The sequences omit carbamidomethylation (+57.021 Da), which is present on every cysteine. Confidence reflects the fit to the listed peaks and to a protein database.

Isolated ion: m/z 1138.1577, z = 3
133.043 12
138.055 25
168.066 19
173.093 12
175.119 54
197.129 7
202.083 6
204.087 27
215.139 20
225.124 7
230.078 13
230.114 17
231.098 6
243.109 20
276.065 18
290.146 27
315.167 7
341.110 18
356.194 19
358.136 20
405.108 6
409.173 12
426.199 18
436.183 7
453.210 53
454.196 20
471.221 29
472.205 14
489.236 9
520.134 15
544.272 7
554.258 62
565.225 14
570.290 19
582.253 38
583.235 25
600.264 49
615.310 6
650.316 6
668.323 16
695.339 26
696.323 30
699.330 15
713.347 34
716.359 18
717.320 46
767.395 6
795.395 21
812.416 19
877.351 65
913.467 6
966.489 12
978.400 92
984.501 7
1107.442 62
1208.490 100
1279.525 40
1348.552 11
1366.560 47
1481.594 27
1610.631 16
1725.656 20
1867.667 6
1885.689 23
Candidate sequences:
- ELDNQIVTATQSNICDEDSATETCYTYDR (99%)
PTMs: only the fixed ones; Chemical formula: C138H214N38O59S2; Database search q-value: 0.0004; Source protein: Immunoglobulin J chain (JCHAIN, P01591); Precursor neutral mass: 3411.451 Da; Peptide ends: one end was not made by the enzyme
Assignments: 1208.49 is y9 | 978.40 is y7 | 877.35 is y6 | 1107.44 is y8 | 554.26 is y4 | 175.12 is y1 | 453.21 is y3 | 600.26 is b5 | 1366.56 is y11 | 717.32 is y5 | 1279.53 is y10 | 582.25 is b5-18 | 713.35 is b6 | 696.32 is b6-17 | 471.22 is int. LDNQ | 1481.59 is y12 | 290.15 is y2 | 695.34 is b6-18 | 583.24 is b5-17 | 1885.69 is y15 | 795.40 is b7-17 | 358.14 is int. DNQ | 1725.66 is y14 | 454.20 is b4-18 | 243.11 is int. NQ | 215.14 is a2 | 356.19 is int. NQI | 812.42 is b7 | 276.07 is int. CD | 230.11 is int. TQ | 1610.63 is y13 | 520.13 is int. CDED | 472.21 is b4 | 230.08 is int. DN | 966.49 is b9-18 | 133.04 is immonium C(cam) | 173.09 is int. TA | 1348.55 is y11-18 | 984.50 is b9 | 315.17 is int. SNI | 436.18 is y3-17 | 225.12 is b2-18 | 202.08 is int. SN | 1867.67 is y15-18 | 231.10 is int. TE | 405.11 is int. CDE | 913.47 is b8

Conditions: This sample is of Homo sapiens origin. Experimental condition: material: sputum. The peptides come from proteins digested with trypsin. MS/MS acquired on Q Exactive HF.